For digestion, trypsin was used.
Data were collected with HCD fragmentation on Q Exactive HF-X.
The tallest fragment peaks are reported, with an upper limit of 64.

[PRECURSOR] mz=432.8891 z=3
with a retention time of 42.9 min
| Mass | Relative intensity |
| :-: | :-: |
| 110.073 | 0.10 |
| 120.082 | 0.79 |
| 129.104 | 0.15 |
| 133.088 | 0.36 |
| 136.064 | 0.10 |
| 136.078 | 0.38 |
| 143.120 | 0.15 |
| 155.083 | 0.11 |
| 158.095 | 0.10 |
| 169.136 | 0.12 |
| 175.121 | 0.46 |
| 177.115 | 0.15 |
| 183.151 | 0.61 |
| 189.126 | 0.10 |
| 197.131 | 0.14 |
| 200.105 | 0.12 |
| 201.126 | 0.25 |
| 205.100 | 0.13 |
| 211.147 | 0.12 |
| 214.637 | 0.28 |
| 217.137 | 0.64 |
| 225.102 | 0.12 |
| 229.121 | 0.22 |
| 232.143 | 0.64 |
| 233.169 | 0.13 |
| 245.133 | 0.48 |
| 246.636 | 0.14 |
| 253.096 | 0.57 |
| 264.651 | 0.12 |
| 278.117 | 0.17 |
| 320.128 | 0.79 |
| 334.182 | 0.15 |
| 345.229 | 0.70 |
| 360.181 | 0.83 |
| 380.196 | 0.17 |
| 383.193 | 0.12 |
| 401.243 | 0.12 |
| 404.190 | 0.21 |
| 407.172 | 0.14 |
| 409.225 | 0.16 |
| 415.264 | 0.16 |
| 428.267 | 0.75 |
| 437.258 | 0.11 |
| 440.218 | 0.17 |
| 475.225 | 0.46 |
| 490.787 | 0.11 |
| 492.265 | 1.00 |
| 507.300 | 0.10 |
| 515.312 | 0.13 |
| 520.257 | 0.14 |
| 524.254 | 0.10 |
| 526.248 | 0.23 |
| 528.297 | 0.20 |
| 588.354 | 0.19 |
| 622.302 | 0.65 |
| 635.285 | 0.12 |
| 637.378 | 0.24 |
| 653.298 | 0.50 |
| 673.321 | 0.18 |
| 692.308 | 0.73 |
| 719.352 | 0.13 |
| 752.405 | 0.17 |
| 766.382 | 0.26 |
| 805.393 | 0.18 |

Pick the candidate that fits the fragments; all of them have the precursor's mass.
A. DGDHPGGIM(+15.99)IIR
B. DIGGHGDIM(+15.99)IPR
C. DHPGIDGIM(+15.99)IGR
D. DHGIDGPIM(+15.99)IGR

Select C (DHPGIDGIM(+15.99)IGR).

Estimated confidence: almost certain
Annotation: 175.121 is y1; 232.143 is y2; 345.229 is y3; 492.265 is y4; 246.636 is y4++; 253.096 is b2; 407.172 is b4; 520.257 is b5; 635.285 is b6; 692.308 is b7; 805.393 is b8; 158.095 is y1-NH3; 428.267 is y4-CH4SO; 214.637 is y4-CH4SO++; 380.196 is y7-H2O++; 524.254 is b10-H2O++; 225.102 is a2; 440.218 is PGIDG internal; 110.073 is Imm-H